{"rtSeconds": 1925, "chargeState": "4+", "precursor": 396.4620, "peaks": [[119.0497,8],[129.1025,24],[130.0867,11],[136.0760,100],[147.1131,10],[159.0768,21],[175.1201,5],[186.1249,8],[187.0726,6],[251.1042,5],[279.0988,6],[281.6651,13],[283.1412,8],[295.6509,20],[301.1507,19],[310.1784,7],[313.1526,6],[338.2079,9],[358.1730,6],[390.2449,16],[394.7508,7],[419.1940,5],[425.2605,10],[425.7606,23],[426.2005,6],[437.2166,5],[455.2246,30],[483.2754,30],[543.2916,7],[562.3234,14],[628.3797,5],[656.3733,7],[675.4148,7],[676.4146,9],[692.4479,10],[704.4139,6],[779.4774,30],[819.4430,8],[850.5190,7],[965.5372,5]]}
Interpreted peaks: 129.10 is y(1)-H2O; 130.09 is y(1)-NH3; 136.08 is immonium Y; 147.11 is y(1); 159.08 is internal AS; 186.12 is b(2); 187.07 is internal DA; 251.10 is internal YD-CO; 279.10 is internal YD; 283.14 is b(3)-H2O; 301.15 is b(3); 310.18 is y(2); 338.21 is y(5)-NH3++; 390.24 is y(6)++; 425.76 is y(7)++; 437.22 is b(5)-H2O; 455.22 is b(5); 483.28 is y(8)++; 675.41 is y(5)-NH3; 692.45 is y(5); 779.48 is y(6); 850.52 is y(7); 965.54 is y(8)
Match: GKDPGYDASLRLYK [0.99]
Mass error: +2.4 ppm
Cleavages seen: 9 of 13
Neutral mass: 1581.819 Da
Residues the ladder does not order: G1-K2, P4-G5, L10-L12

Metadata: This one is from Arabidopsis thaliana. Cleaved with trypsin. Instrument used: Q Exactive. Fragmentation used: HCD.